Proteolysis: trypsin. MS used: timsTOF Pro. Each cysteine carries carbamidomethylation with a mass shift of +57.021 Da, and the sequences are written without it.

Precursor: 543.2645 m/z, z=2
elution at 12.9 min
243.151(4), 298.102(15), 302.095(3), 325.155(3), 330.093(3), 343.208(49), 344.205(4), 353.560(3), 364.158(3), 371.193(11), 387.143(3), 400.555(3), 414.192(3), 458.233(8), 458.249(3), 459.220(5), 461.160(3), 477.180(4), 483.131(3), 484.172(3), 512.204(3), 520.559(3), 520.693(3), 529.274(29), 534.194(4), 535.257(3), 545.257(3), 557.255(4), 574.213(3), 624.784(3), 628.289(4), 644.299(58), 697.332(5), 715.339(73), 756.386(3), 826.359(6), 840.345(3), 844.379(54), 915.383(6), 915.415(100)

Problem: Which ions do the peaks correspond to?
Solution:
302.095 → internal DAD
343.208 → y3
371.193 → b4
458.233 → y4
529.274 → y5
557.255 → b6
628.289 → b7
644.299 → y6
697.332 → y7-H2O
715.339 → y7
826.359 → y8-H2O
844.379 → y8
915.415 → y9

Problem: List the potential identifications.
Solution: AVAEADADPAR (99%)

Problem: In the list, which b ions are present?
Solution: b4, b6 and b7.

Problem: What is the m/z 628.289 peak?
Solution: The peak at m/z 628.289 is the ion b7, which here means the first 7 residues (AVAEADA), charge 1+.

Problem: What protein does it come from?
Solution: Alanine racemase (CCNA_03204, A0A0H3CCM6), residues 342 to 352.